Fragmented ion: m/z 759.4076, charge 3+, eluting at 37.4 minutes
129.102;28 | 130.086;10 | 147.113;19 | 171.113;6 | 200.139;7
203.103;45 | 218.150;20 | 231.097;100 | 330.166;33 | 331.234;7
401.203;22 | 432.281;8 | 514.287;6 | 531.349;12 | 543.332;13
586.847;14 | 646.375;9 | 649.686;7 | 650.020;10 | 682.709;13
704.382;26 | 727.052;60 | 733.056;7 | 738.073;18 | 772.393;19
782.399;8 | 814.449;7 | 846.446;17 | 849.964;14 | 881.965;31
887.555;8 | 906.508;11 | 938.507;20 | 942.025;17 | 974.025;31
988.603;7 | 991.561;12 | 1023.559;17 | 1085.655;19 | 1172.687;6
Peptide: TEVALAKDM(+15.99)ESPTKLDVTLAK 0.99
Chemical formula: C98H170N24O35S | Calculated monoisotopic mass: 2275.1981 Da | Error: +1.3 ppm | Share of listed intensity explained: 85% | Bonds covered: 16 of 20 | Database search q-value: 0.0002 | Protein match: Microtubule-associated protein 4 (MAP4, P27816)
Fragment matches: 129.10 (y1-H2O), 130.09 (y1-NH3), 147.11 (y1), 171.11 (VA internal), 200.14 (y2-H2O), 203.10 (a2), 218.15 (y2), 231.10 (b2), 330.17 (b3), 331.23 (y3), 401.20 (b4), 432.28 (y4), 514.29 (b5), 531.35 (y5), 543.33 (y10^2+), 586.85 (y11^2+), 646.38 (y6), 649.69 (y18^3+), 650.02 (y18^3+ iso1), 682.71 (y19^3+), 738.07 (precursor-CH4SO^3+), 782.40 (y14^2+), 814.45 (y15-CH4SO^2+), 846.45 (y15^2+), 849.96 (y16-CH4SO^2+), 881.97 (y16^2+), 887.56 (y8), 906.51 (y17-CH4SO^2+), 938.51 (y17^2+), 942.03 (y18-CH4SO^2+), 974.03 (y18^2+), 988.60 (y9), 991.56 (y19-CH4SO^2+), 1023.56 (y19^2+), 1085.66 (y10), 1172.69 (y11)

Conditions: The sample was prepared from Homo sapiens. Recorded for this sample: material: right atrium biopsy; clinical group: mitral valve regurgitation; fraction: 1. Protease used: trypsin. Instrument and fragmentation method: Q Exactive, HCD.